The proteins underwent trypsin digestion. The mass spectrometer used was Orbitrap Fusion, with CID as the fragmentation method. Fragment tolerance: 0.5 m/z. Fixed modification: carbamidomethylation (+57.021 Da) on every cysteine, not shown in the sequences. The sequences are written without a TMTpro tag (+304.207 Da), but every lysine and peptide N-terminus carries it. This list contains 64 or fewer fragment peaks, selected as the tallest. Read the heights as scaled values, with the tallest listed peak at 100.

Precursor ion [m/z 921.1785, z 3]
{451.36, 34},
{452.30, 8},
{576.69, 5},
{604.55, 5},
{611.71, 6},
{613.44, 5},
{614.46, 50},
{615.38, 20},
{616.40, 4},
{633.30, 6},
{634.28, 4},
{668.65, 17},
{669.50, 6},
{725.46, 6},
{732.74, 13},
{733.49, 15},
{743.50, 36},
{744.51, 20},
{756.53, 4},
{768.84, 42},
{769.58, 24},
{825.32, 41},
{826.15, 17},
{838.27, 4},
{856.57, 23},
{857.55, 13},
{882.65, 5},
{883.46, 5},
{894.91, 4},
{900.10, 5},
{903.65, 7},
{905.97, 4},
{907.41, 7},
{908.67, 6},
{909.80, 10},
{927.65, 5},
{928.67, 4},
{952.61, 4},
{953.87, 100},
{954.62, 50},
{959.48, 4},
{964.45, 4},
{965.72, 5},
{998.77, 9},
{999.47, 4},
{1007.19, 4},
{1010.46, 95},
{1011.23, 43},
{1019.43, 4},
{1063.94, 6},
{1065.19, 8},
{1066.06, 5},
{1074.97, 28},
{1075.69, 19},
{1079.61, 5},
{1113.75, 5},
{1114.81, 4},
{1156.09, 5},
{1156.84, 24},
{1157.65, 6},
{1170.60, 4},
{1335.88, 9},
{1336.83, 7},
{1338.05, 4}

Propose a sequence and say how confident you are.
TLFQLDEAIEALDAAIEYK, secure

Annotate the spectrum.
  451.36 y1 +K
  614.46 y2 +Y
  743.50 y3 +E
  856.57 y4 +I
  927.65 y5 +A
  998.77 y6 +A
  1335.88 b9
  668.65 b9^2+
  732.74 b10^2+ +E
  768.84 b11^2+ +A
  825.32 b12^2+ +L
  882.65 b13^2+ +D
  953.87 b15^2+ +AA
  1010.46 b16^2+ +I
  1074.97 b17^2+ +E
  725.46 y3-H2O
  452.30 y1 iso1
  615.38 y2 iso1
  744.51 y3 iso1
  857.55 y4 iso1
  1336.83 b9 iso1

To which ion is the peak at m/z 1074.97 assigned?
m/z 1074.97 represents b17^2+, namely the first 17 residues (TLFQLDEAIEALDAAIE), charge 2+.

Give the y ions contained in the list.
y1, y2, y3, y4, y5 and y6.

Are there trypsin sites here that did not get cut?
Zero missed sites.